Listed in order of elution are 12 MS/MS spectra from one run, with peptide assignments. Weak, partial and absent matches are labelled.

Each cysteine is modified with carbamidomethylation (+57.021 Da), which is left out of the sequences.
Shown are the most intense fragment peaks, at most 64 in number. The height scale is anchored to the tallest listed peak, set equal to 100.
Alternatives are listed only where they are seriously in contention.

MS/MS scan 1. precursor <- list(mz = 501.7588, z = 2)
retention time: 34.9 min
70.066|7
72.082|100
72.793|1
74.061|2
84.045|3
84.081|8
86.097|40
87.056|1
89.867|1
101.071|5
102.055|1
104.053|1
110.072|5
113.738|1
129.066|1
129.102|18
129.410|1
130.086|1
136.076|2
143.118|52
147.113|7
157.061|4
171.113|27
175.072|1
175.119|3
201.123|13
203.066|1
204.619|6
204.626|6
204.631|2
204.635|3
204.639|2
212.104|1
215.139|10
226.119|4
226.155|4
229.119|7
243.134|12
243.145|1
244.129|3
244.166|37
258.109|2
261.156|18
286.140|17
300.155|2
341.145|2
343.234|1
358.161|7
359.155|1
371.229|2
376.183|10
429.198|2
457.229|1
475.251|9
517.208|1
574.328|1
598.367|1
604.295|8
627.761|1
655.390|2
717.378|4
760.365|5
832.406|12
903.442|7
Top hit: VADIEVDNK (0.99)
Peak annotations: 147.113 y(1), 261.156 y(2), 376.183 y(3), 475.251 y(4), 604.295 y(5), 717.378 y(6), 832.406 y(7), 903.442 y(8), 171.113 b(2), 286.140 b(3), 129.102 y(1)-H2O, 130.086 y(1)-NH3, 243.145 y(2)-H2O, 244.129 y(2)-NH3, 359.155 y(3)-NH3, 143.118 a(2), 201.123 int. DI-CO, 215.139 int. IE-CO, 229.119 int. DI, 243.134 int. IE, 300.155 int. ADI, 358.161 int. DIE, 429.198 int. ADIE, 457.229 int. DIEV, 72.082 V immonium, 84.045 E-H2O immonium, 84.081 K-NH3 immonium, 86.097 L/I immonium, 87.056 N immonium, 102.055 E immonium

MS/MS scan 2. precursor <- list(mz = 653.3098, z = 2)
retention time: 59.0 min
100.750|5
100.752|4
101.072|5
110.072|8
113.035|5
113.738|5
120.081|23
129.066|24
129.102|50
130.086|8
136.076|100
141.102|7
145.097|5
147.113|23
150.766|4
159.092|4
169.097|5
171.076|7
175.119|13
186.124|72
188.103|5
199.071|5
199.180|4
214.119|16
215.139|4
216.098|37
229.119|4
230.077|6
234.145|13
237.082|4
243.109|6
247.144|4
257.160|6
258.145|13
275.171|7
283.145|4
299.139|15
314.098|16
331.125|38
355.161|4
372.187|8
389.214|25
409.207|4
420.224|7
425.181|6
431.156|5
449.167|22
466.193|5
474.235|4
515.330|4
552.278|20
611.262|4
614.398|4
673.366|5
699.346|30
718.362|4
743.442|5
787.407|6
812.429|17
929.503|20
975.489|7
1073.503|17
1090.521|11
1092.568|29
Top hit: TNDYLFYNQK (0.99)
Peak annotations: 147.113 y(1), 275.171 y(2), 389.214 y(3), 552.278 y(4), 699.346 y(5), 812.429 y(6), 975.489 y(7), 1090.521 y(8), 216.098 b(2), 331.125 b(3), 129.102 y(1)-H2O, 130.086 y(1)-NH3, 257.160 y(2)-H2O, 258.145 y(2)-NH3, 372.187 y(3)-NH3, 1073.503 y(8)-NH3, 199.071 b(2)-NH3, 314.098 b(3)-NH3, 188.103 a(2), 230.077 int. ND, 243.109 int. NQ, 425.181 int. FYN, 101.072 Q immonium, 120.081 F immonium, 136.076 Y immonium

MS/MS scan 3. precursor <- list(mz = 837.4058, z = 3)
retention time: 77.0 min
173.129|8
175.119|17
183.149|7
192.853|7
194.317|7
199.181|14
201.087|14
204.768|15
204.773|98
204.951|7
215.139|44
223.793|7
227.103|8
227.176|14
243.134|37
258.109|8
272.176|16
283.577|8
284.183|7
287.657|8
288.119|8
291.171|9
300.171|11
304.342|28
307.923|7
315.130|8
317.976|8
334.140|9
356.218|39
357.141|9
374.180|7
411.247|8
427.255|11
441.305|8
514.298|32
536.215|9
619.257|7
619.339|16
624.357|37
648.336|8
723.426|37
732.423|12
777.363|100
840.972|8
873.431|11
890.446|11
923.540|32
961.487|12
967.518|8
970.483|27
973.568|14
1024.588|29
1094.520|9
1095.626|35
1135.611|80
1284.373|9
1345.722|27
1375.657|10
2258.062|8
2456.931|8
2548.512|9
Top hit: SAESSATSEESVSYATSIVGGVVHR (0.90)
Peak annotations: 175.119 y(1), 411.247 y(3), 624.357 y(6), 723.426 y(7), 923.540 y(9), 1024.588 y(10), 1095.626 y(11), 1345.722 y(13), 288.119 b(3), 357.141 b(4)-H2O

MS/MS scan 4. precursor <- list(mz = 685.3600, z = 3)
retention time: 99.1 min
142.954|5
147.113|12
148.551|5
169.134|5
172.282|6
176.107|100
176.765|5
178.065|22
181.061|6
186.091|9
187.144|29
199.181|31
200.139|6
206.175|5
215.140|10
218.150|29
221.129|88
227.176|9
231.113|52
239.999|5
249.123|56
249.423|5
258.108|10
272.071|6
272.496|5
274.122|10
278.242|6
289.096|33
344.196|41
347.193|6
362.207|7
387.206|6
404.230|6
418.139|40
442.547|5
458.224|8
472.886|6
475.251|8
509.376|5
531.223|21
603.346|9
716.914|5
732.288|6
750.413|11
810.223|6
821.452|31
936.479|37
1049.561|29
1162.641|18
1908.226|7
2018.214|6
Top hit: unassigned

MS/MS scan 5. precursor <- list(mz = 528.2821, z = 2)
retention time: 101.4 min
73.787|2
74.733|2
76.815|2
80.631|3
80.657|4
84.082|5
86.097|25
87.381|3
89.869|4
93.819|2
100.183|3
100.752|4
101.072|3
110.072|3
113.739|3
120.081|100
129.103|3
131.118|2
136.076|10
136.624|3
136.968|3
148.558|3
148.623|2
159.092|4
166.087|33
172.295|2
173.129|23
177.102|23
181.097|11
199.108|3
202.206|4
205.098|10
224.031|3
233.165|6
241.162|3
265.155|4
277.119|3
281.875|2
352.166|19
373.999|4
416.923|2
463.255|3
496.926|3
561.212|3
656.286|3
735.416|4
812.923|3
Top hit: GFFIQPTVF (0.95)
Peak annotations: 166.087 y(1), 265.155 y(2), 463.255 y(4), 205.098 b(2), 352.166 b(3), 177.102 a(2), 181.097 int. PT-H2O, 199.108 int. PT, 86.097 L/I immonium, 101.072 Q immonium, 120.081 F immonium

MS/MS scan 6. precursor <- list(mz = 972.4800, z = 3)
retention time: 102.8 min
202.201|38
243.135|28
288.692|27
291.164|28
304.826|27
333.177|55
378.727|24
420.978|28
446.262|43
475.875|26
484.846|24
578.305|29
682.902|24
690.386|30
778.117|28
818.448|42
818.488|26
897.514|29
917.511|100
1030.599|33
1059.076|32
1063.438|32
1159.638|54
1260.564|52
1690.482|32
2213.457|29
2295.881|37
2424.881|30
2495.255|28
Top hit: ESDNSTALHLACAQGSLEIVQLMIGEK at M+1 (0.60); or ESDN(+0.98)STALHLACAQGSLEIVQLMIGEK (0.25); or ESDNSTALHLACAQ(+0.98)GSLEIVQLMIGEK (0.05)
Peak annotations (first sequence): 333.177 y(3), 446.262 y(4), 690.386 y(6), 818.448 y(7), 917.511 y(8), 1030.599 y(9), 1159.638 y(10)

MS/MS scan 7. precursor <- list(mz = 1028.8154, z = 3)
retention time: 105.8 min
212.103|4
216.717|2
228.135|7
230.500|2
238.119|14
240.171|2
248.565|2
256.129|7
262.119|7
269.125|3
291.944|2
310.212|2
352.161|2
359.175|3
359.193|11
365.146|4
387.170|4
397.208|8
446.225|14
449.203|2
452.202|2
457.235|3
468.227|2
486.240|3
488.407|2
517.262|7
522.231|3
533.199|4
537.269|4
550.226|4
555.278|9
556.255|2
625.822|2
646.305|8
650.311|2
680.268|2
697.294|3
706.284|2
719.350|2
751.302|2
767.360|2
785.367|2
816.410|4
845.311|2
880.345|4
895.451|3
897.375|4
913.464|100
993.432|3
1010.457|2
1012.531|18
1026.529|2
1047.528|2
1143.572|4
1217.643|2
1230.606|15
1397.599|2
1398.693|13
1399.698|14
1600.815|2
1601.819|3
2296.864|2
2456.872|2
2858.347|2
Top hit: NASNYFAEIEQSAFNPASMVPGIEASPDK (0.75)
Peak annotations: 359.193 y(3), 446.225 y(4), 517.262 y(5), 646.305 y(6), 816.410 y(8), 913.464 y(9), 457.235 y(9) 2+, 1012.531 y(10), 1143.572 y(11), 1230.606 y(12), 1398.693 y(14), 550.226 b(5), 697.294 b(6), 897.375 b(8), 1010.457 b(9), 895.451 y(9)-H2O, 533.199 b(5)-NH3, 680.268 b(6)-NH3, 751.302 b(7)-NH3, 880.345 b(8)-NH3, 993.432 b(9)-NH3, 522.231 a(5), 212.103 int. NP, 238.119 int. PAS-H2O, 256.129 int. PAS, 262.119 int. FN, 365.146 int. SNY, 387.170 int. PASM, 397.208 int. PGIE, 486.240 int. PASMV, 555.278 int. PGIEAS, 1399.698 y(14) 13C

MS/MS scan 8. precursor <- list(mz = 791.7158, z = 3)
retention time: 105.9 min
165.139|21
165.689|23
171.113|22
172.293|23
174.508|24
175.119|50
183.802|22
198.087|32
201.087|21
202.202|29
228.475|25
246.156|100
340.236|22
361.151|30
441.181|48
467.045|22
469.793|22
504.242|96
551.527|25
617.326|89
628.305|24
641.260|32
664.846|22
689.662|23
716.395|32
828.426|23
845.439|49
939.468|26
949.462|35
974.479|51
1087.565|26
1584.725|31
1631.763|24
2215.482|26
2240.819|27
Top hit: NTYPGLPPMDAELEEVLEEAR (0.90)
Peak annotations: 175.119 y(1), 246.156 y(2), 504.242 y(4), 617.326 y(5), 716.395 y(6), 845.439 y(7), 974.479 y(8), 1087.565 y(9), 949.462 y(17) 2+, 198.087 b(2)-H2O, 361.151 b(3)-H2O, 628.305 b(6)-H2O, 171.113 int. GL, 201.087 int. AE, 441.181 int. PPMD, 641.260 int. PPMDAE

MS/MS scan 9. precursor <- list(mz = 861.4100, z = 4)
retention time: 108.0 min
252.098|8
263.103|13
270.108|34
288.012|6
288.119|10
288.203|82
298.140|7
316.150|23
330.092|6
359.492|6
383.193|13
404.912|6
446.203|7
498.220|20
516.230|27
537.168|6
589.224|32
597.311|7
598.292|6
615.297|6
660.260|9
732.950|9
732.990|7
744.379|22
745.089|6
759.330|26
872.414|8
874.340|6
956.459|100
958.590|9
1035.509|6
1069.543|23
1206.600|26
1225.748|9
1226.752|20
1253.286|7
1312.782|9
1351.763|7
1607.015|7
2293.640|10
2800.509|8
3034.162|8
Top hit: EASIDVPNGGFDAVICLGN(+0.98)SFAHLPDFHGDLR at M+1 (0.45); or EASIDVPN(+0.98)GGFDAVICLGNSFAHLPDFHGDLR at M+1 (0.45)
Peak annotations (first sequence): 288.203 y(2), 597.311 y(5), 744.379 y(6), 956.459 y(8), 1069.543 y(9), 1206.600 y(10), 288.119 b(3), 516.230 b(5), 615.297 b(6), 270.108 b(3)-H2O, 383.193 b(4)-H2O, 498.220 b(5)-H2O, 263.103 int. FD, 298.140 int. SID-H2O, 316.150 int. SID

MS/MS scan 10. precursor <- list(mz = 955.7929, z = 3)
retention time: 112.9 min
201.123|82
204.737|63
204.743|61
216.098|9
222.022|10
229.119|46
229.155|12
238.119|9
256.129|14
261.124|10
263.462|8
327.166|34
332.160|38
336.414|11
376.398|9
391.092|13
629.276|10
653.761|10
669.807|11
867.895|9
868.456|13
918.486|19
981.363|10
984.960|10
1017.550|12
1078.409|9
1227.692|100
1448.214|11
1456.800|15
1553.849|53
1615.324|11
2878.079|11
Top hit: DIAGSCDDFPYAPTGAPLVAMATHFLK (0.90)
Peak annotations: 918.486 y(8), 1017.550 y(9), 1227.692 y(11), 1456.800 y(14), 1553.849 y(15), 229.119 b(2), 981.363 b(9), 1078.409 b(10), 201.123 a(2), 216.098 int. AGS, 238.119 int. PTG-H2O, 256.129 int. PTG, 261.124 int. PY, 327.166 int. APTG, 332.160 int. PYA, 391.092 int. CDD

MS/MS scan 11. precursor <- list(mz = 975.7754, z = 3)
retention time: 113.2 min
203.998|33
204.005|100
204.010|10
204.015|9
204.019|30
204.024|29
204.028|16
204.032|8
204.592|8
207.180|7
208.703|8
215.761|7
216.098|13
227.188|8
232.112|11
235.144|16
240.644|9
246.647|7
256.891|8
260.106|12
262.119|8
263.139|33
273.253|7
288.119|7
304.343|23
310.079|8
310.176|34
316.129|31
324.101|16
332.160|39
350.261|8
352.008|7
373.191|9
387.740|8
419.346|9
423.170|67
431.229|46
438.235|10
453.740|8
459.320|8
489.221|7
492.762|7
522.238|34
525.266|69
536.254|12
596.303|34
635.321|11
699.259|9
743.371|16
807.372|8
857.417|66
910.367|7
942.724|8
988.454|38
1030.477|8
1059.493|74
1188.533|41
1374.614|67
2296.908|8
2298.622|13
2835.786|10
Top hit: VFCLVGDAESAEGSIW(+15.99)EAMNFASQYK (0.40)
Peak annotations: 310.176 y(2), 438.235 y(3), 525.266 y(4), 263.139 y(4) 2+, 596.303 y(5), 743.371 y(6), 857.417 y(7), 988.454 y(8), 1059.493 y(9), 1188.533 y(10), 288.119 int. AES, 373.191 int. CLV

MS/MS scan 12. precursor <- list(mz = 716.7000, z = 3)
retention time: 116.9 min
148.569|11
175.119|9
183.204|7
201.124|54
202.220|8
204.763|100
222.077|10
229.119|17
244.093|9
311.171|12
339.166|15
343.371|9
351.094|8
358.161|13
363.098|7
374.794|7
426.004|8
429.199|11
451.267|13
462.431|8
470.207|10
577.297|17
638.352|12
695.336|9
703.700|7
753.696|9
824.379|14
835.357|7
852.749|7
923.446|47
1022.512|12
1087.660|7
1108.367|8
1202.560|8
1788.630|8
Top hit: DLEAIAVGLNEVVEEDYLR at M+1 (0.95)
Peak annotations: 175.119 y(1), 451.267 y(3), 695.336 y(5), 824.379 y(6), 923.446 y(7), 1022.512 y(8), 229.119 b(2), 358.161 b(3), 429.199 b(4), 339.166 y(5)-H2O 2+, 201.124 a(2), 244.093 int. NE

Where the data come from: Enzymatic digestion was performed using trypsin. MS used: Q Exactive.